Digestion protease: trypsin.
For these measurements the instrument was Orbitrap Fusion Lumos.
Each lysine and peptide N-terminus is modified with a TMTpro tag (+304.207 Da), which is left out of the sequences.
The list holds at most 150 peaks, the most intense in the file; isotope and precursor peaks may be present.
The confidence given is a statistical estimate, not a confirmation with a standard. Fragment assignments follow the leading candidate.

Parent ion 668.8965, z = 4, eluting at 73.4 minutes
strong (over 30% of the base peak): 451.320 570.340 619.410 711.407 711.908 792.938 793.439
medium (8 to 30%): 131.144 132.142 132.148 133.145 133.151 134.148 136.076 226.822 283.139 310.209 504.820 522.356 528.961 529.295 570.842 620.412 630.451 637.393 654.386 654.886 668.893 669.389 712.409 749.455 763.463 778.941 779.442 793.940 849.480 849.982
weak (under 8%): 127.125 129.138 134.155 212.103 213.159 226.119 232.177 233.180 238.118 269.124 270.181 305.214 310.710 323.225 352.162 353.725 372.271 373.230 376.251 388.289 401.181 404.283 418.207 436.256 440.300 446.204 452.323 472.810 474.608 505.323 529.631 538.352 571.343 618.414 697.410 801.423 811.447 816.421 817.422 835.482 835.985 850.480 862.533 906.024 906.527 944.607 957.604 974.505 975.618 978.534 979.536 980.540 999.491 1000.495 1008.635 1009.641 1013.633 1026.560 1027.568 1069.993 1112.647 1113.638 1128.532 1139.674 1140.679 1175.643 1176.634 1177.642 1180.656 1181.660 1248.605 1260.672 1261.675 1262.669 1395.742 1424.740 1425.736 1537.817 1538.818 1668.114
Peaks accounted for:
- y1 +K, 451.320
- y2 +A, 522.356
- y3 +P, 619.410
- y3++, 310.209
- y4++ +S, 353.725
- y5 +G, 763.463
- y6 +V, 862.533
- y7 +I, 975.618
- b1 +A, 376.251
- b3++ +KA, 440.300
- b4 +E, 1008.635
- b4++, 504.820
- b5 +M, 1139.674
- b5++, 570.340
- b7++ +PA, 654.386
- b8++ +N, 711.407
- b9++ +Y, 792.938
- b10++ +L, 849.480
- b11++ +I, 906.024
- y5-H2O++, 373.230
- y7-H2O, 957.604
- parent++++, 668.893
- int IV, 213.159
- int IVG, 270.181
- int PAN, 283.139
- int PANY, 446.204
- imm. Y, 136.076
- whole tag, 305.214
- reporter, 127.125
- reporter, 129.138
- reporter, 131.144
- reporter, 132.142
- reporter, 132.148
- reporter, 133.145
- reporter, 133.151
- reporter, 134.148
- reporter, 134.155
- y3++ isotope, 310.710
- y1 isotope, 452.323
- b4++ isotope, 505.323
- b5++ isotope, 570.842
- b5++ 2nd isotope, 571.343
- y3 isotope, 620.412
- b7++ isotope, 654.886
- b8++ isotope, 711.908
- b8++ 2nd isotope, 712.409
- b9++ isotope, 793.439
- b9++ 2nd isotope, 793.940
- b10++ isotope, 849.982
- b10++ 2nd isotope, 850.480
- b11++ isotope, 906.527
- b4 isotope, 1009.641
- b5 isotope, 1140.679
Rank 1: AKAEMPANYLIVGSPAK
Est. probability: 99%
Precursor mass error: +0.6 ppm | Intensity explained: 77% | Cleavages seen: 14 of 16 | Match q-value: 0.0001 | Precursor neutral mass: 2671.557 Da
Probably mixed in: VILLNSSYDSASK, charge 3, m/z 669.05; its peaks: y2 538.352, b3 630.451, y5 811.447, b6 944.607, y6 974.505